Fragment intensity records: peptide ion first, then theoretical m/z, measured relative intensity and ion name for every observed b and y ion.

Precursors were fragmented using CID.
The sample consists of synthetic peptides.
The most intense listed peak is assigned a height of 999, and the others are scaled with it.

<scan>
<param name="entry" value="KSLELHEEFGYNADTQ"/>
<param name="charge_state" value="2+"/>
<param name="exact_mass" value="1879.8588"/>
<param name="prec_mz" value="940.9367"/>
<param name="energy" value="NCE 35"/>
<masses>329.218 363.151 434.188 458.261 548.231 557.282 571.345 667.325 708.404 711.294 712.310 724.346 759.865 768.316 817.378 837.446 867.902 876.889 915.384 966.489 1044.427 1113.557 1170.579 1173.469 1310.528 1333.642 1423.612 1447.685 1518.722 1552.655 1633.749 1665.739 1734.797 1752.771</masses>
<heights>9 14 14 56 69 15 74 33 257 58 13 100 292 82 605 201 999 87 176 187 56 288 90 66 111 210 57 84 71 13 127 9 20 19</heights>
<label>"b3" "y3" "y4" "b4" "y5" "b9++" "b5" "b11++" "b6" "y6" "y12++" "b12++" "b13++" "y7" "b14++" "b7" "b15++" "y15++" "y8" "b8" "y9" "b9" "b10" "y10" "y11" "b11" "y12" "b12" "b13" "y13" "b14" "y14" "b15" "y15"</label>
</scan>

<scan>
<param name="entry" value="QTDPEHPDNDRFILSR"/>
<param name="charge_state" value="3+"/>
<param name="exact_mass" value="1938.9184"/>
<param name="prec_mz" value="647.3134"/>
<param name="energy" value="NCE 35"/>
<masses>188.121 230.114 262.151 318.197 345.140 375.235 396.248 403.177 442.193 488.319 510.783 568.296 571.236 575.226 616.823 685.352 708.295 749.873 783.353 791.489 798.400 805.348 839.895 855.913 883.411 906.437 906.516 920.374 1020.559 1034.417 1135.585 1149.444 1232.638</masses>
<heights>1 19 20 10 29 22 169 6 13 33 428 31 113 33 999 304 11 30 22 40 753 19 20 236 13 31 31 49 16 7 8 3 1</heights>
<label>"y3++" "b2" "y2" "y5++" "b3" "y3" "y6++" "b7++" "b4" "y4" "y8++" "y9++" "b5" "b10++" "y10++" "y11++" "b6" "y12++" "b13++" "y6" "y13++" "b7" "b14++" "y14++" "b15++" "y15++" "y7" "b8" "y8" "b9" "y9" "b10" "y10"</label>
</scan>

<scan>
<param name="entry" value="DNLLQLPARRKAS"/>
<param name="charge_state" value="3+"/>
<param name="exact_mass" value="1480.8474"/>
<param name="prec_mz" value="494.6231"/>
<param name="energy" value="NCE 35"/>
<masses>153.095 177.087 230.077 231.145 305.182 309.196 343.161 393.241 449.783 456.245 461.283 511.293 513.812 570.354 584.304 589.344 617.384 626.896 653.391 688.421 688.910 697.388 785.474 794.441 865.478 898.558</masses>
<heights>1 5 291 30 2 3 153 134 283 172 13 7 790 999 12 9 12 583 13 73 73 16 8 2 9 1</heights>
<label>"y3++" "y2" "b2" "y4++" "y3" "y5++" "b3" "y7++" "y8++" "b4" "y4" "b9++" "y9++" "y10++" "b5" "b10++" "y5" "y11++" "b11++" "y6" "b12++" "b6" "y7" "b7" "b8" "y8"</label>
</scan>

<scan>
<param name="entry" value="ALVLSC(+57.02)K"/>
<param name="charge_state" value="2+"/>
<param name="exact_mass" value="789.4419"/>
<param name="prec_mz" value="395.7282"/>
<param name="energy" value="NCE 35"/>
<masses>147.113 185.128 254.133 284.197 303.668 307.143 360.210 397.281 484.313 507.260 606.328 644.344 719.412</masses>
<heights>34 413 1 358 157 23 25 1 10 600 999 8 6</heights>
<label>"y1" "b2" "y4++" "b3" "y5++" "y2" "y6++" "b4" "b5" "y4" "y5" "b6" "y6"</label>
</scan>

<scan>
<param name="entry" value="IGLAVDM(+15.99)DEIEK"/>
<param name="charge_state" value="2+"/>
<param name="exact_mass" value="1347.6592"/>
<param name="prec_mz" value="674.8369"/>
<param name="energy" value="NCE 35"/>
<masses>276.155 284.197 355.234 389.239 448.189 454.302 497.724 518.282 533.242 569.329 589.784 618.295 633.309 716.365 780.344 831.392 895.371 960.434 994.440 1065.477 1073.518 1178.561 1202.561 1235.582</masses>
<heights>38 80 101 57 12 115 51 56 74 65 280 122 84 33 184 106 999 54 661 431 70 28 77 59</heights>
<label>"y2" "b3" "b4" "y3" "y7++" "b5" "y8++" "y4" "y9++" "b6" "y10++" "y11++" "y5" "b7" "y6" "b8" "y7" "b9" "y8" "y9" "b10" "y10" "b11" "y11"</label>
</scan>

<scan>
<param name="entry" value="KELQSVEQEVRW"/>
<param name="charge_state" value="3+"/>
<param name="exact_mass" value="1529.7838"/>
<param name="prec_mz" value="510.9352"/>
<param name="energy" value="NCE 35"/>
<masses>205.097 230.637 250.147 258.145 293.663 295.158 343.198 359.188 361.198 371.229 407.719 423.709 460.267 471.748 473.243 499.287 516.759 536.269 580.788 586.320 589.309 637.330 663.854 685.388 717.368 814.430 846.410 942.489 945.479 1032.511 1071.532 1170.600</masses>
<heights>200 4 8 64 33 16 220 254 517 94 435 364 738 430 76 507 2 597 59 420 573 48 999 504 535 221 319 35 5 4 10 1</heights>
<label>"y1" "y3++" "b4++" "b2" "b5++" "y4++" "b6++" "y5++" "y2" "b3" "b7++" "y6++" "y3" "b8++" "y7++" "b4" "y8++" "b9++" "y9++" "b5" "y4" "y10++" "b11++" "b6" "y5" "b7" "y6" "b8" "y7" "y8" "b9" "b10"</label>
</scan>

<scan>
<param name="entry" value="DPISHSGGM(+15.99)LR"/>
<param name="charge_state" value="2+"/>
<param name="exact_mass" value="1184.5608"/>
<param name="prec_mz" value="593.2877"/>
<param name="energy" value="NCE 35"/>
<masses>175.119 213.087 288.203 318.660 319.151 326.171 387.190 413.203 430.706 435.238 449.690 487.248 492.260 506.232 535.774 549.281 550.262 636.313 637.294 694.315 751.337 773.372 860.404 898.372 973.488 1011.456 1070.541</masses>
<heights>1 6 3 1 1 24 19 26 85 14 2 56 21 7 999 78 43 119 55 8 5 95 152 5 12 11 1</heights>
<label>"y1" "b2" "y2" "y6++" "b6++" "b3" "y7++" "b4" "y8++" "y3" "b9++" "y9++" "y4" "b10++" "y10++" "y5" "b5" "y6" "b6" "b7" "b8" "y7" "y8" "b9" "y9" "b10" "y10"</label>
</scan>

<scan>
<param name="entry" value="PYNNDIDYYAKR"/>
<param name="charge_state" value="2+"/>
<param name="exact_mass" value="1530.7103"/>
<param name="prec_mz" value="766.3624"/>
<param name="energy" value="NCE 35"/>
<masses>261.123 303.214 374.251 375.166 408.206 464.748 489.209 522.261 537.314 579.283 604.236 636.304 700.378 717.320 717.836 815.405 832.347 928.489 995.411 1043.516 1157.559 1158.474 1229.511 1271.601 1357.606 1434.665</masses>
<heights>86 40 102 137 5 12 76 15 213 43 415 573 999 66 511 693 439 598 36 258 249 141 32 360 64 41</heights>
<label>"b2" "y2" "y3" "b3" "y6++" "y7++" "b4" "y8++" "y4" "y9++" "b5" "y10++" "y5" "b6" "y11++" "y6" "b7" "y7" "b8" "y8" "y9" "b9" "b10" "y10" "b11" "y11"</label>
</scan>

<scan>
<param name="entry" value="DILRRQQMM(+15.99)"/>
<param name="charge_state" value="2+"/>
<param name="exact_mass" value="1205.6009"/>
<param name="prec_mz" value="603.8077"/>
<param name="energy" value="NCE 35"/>
<masses>229.118 297.094 342.202 391.735 425.152 433.210 455.764 489.752 498.303 521.285 546.294 553.211 654.405 709.312 782.463 865.413 910.522 978.497 1041.562 1091.581</masses>
<heights>21 26 11 30 11 11 64 33 56 133 999 11 34 31 14 6 7 1 28 1</heights>
<label>"b2" "y2" "b3" "b6++" "y3" "y6++" "b7++" "y7++" "b4" "b8++" "y8++" "y4" "b5" "y5" "b6" "y6" "b7" "y7" "b8" "y8"</label>
</scan>

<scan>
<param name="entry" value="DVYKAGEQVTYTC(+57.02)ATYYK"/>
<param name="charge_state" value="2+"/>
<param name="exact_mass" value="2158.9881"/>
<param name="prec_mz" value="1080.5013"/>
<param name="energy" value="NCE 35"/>
<masses>310.176 378.166 473.239 506.261 546.272 574.287 577.298 634.320 635.295 645.324 678.328 699.324 758.343 763.362 792.356 805.355 844.385 891.922 906.403 973.454 990.489 1007.449 1022.988 1069.466 1091.537 1170.514 1254.600 1269.582 1355.648 1397.641 1515.678 1526.683 1583.705 1586.716 1654.742 1687.763 1782.837 1850.827 1945.900</masses>
<heights>27 45 96 50 5 113 197 57 16 88 35 9 21 167 19 221 39 425 439 641 265 41 440 349 50 999 179 433 80 461 41 151 826 102 712 100 28 78 8</heights>
<label>"y2" "b3" "y3" "b4" "b10++" "y4" "b5" "b6" "y10++" "y5" "b12++" "y11++" "b13++" "b7" "y13++" "y6" "b15++" "y15++" "y7" "y16++" "b9" "b17++" "y17++" "y8" "b10" "y9" "b11" "y10" "b12" "y11" "b13" "y12" "y13" "b14" "y14" "b15" "y15" "b16" "y16"</label>
</scan>

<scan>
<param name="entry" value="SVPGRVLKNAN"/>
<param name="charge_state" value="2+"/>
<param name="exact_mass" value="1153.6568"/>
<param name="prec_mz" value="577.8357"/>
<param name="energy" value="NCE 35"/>
<masses>187.108 204.098 249.145 280.164 284.160 318.141 341.182 355.221 407.748 419.269 436.259 446.236 476.290 484.785 497.283 511.809 534.320 559.320 596.352 658.388 709.436 814.489 837.531 871.511 951.573 968.564 1022.611</masses>
<heights>22 3 3 1 1 17 3 4 2 159 3 36 322 999 11 59 13 45 6 6 55 3 74 7 49 120 4</heights>
<label>"b2" "y2" "b5++" "y5++" "b3" "y3" "b4" "b7++" "y7++" "b8++" "y8++" "y4" "b9++" "y9++" "b5" "b10++" "y10++" "y5" "b6" "y6" "b7" "y7" "b8" "y8" "b9" "y9" "b10"</label>
</scan>